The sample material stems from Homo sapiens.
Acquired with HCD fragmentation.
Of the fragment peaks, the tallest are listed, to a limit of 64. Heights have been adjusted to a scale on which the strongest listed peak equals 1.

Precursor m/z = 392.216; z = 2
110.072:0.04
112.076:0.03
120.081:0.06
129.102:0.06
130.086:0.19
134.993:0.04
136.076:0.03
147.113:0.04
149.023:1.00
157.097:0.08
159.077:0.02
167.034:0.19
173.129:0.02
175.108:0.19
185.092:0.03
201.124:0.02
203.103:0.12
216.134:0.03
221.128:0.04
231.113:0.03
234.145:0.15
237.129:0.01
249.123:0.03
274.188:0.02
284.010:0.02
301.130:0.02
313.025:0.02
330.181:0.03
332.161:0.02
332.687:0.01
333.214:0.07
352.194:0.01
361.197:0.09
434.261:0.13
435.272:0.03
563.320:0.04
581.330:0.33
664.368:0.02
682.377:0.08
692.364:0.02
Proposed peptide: TTFTVSK
Posterior probability: 99%
Elemental formula: C35H58N8O12 | Intensity explained: 50% | Bonds covered: 6 of 6 | Protein's organism: Homo sapiens
Ion assignments: 581.330 [y5], 175.108 [a2], 130.086 [y1-NH3], 234.145 [y2], 434.261 [y4], 203.103 [b2], 682.377 [y6], 333.214 [y3], 120.081 [immonium F], 129.102 [y1-H2O], 147.113 [y1], 221.128 [TF-CO internal], 563.320 [y5-H2O], 249.123 [TF internal], 231.113 [TF-H2O internal], 216.134 [y2-H2O], 185.092 [b2-H2O], 332.161 [b3-H2O], 201.124 [TV internal], 664.368 [y6-H2O], 173.129 [TV-CO internal], 332.687 [y6-H2O++]